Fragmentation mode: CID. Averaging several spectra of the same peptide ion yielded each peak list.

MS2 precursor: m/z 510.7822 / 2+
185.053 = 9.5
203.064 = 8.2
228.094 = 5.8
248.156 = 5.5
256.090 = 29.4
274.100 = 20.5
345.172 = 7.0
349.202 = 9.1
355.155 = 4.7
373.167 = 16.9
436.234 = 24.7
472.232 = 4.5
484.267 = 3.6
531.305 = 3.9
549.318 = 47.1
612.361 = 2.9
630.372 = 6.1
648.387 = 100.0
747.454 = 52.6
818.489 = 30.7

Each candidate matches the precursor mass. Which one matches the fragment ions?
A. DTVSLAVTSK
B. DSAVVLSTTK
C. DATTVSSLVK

Option B: DSAVVLSTTK.

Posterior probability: 0.99
Explained peaks: 648.387 y6 | 747.454 y7 | 549.318 y5 | 818.489 y8 | 256.090 b3-H2O | 436.234 y4 | 274.100 b3 | 373.167 b4 | 185.053 b2-H2O | 349.202 y3 | 203.064 b2 | 345.172 a4 | 630.372 y6-H2O | 248.156 y2 | 355.155 b4-H2O | 472.232 b5 | 531.305 y5-H2O